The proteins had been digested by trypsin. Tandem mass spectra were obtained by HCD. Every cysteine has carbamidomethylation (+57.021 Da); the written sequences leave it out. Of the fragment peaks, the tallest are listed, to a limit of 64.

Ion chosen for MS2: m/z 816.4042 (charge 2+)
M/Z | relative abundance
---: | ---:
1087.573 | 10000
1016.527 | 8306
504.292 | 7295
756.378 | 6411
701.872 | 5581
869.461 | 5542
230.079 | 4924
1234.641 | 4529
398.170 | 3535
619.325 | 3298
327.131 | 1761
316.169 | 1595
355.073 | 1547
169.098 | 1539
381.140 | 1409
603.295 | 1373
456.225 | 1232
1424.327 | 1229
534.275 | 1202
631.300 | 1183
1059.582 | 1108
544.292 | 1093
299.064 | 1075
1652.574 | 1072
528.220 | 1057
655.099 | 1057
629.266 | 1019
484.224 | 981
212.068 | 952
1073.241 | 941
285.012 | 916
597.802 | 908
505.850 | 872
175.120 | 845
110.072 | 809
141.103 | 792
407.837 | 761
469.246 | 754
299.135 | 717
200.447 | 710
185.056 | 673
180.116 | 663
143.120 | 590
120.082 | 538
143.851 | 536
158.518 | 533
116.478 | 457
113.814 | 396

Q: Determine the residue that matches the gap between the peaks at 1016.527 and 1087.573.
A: The residue matching the gap of 71.046 is alanine (A), residue mass 71.037.

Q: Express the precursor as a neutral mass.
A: 1630.794 Da, the result of (m/z minus 1.00728) times 2.

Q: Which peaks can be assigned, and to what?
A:
- immonium H, 110.072
- immonium F, 120.082
- internal-PA-28, 141.103
- internal-PA, 169.098
- y1, 175.120
- b2-18, 212.068
- b2, 230.079
- a3, 299.135
- internal-PAF, 316.169
- b3, 327.131
- b4-17, 381.140
- b4, 398.170
- y4, 504.292
- b5-17, 528.220
- internal-PAFAF, 534.275
- y9(2+), 544.292
- y5, 619.325
- y12(2+), 701.872
- y6, 756.378
- y7, 869.461
- y8, 1016.527
- y9, 1087.573
- y10, 1234.641

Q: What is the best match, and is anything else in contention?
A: {"DNPAFAFLHDKNSR": 0.99}

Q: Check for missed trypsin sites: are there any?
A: Uncut after K11; total 1.

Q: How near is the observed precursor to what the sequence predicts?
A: The theoretical m/z is 816.3999, which gives an error of +5.3 ppm.

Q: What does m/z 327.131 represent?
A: m/z 327.131 = b3; the first 3 residues (DNP), charge 1+.

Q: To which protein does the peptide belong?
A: SURP and G-patch domain-containing protein 1 (SUGP1, Q8IWZ8), residues 216 to 229.